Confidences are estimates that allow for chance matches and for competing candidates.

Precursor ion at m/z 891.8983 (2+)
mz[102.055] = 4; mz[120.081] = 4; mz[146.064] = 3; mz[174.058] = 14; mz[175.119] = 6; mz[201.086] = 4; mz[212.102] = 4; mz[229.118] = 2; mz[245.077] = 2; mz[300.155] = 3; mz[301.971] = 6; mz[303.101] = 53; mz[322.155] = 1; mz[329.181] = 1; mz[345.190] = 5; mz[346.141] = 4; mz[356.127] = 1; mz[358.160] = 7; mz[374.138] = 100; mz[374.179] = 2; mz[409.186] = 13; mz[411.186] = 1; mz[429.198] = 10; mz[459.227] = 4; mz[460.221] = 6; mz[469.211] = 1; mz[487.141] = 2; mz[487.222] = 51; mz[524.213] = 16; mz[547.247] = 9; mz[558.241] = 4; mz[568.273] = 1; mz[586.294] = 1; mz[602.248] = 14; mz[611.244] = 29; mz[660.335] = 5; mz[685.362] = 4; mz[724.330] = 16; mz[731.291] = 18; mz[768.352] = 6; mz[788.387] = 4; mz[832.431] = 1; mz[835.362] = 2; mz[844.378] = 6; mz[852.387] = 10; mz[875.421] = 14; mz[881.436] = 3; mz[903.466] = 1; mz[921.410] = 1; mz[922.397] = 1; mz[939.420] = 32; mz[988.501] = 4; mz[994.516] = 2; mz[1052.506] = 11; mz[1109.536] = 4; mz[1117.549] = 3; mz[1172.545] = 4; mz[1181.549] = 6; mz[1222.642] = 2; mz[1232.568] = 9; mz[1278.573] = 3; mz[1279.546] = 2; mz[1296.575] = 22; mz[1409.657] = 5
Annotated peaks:
y1+ 175.119
y2+ 322.155
y3+ 409.186
y4+ 524.213
y5+ 611.244
y6+ 724.330
y7+ 852.387
y8+ 939.420
y9+ 1052.506
y10+ 1181.549
y11+ 1296.575
y12+ 1409.657
b1+ 174.058
b2+ 303.101
b3+ 374.138
b4+ 487.222
b5+ 602.248
b6+ 731.291
b7+ 844.378
b10+ 1172.545
y3-CH4SO+ 345.190
y5-CH4SO+ 547.247
y6-CH4SO+ 660.335
y7-CH4SO+ 788.387
y7-NH3+ 835.362
y8-CH4SO+ 875.421
y8-H2O+ 921.410
y8-NH3+ 922.397
y9-CH4SO+ 988.501
y10-CH4SO+ 1117.549
y11-CH4SO+ 1232.568
y11-H2O+ 1278.573
y11-NH3+ 1279.546
b3-H2O+ 356.127
b4-H2O+ 469.211
a1+ 146.064
a3+ 346.141
a4+ 459.227
int(EA) 201.086
int(ID) 229.118
int(DE) 245.077
int(AID) 300.155
int(LSQ) 329.181
int(IDE) 358.160
int(EAID) 429.198
E immonium 102.055
First choice: [Acetyl]-MEAIDELSQLSDSM[Oxidation]R 99%
Mods: acetylation on the N-terminus and oxidation on M14
Molecular formula: C71H119N19O30S2
Monoisotopic mass: 1781.7812 Da
Mass error: +0.5 ppm
Backbone bonds with an ion: 14 of 14
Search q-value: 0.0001
Residues whose order the peaks leave open: none

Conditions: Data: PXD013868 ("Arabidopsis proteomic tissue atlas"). The biological material was derived from Arabidopsis thaliana. Experimental condition: strain: Columbia-0; genotype: wild type. Proteolytic enzyme: trypsin. For these measurements the instrument was Q Exactive HF and fragmentation was done by HCD.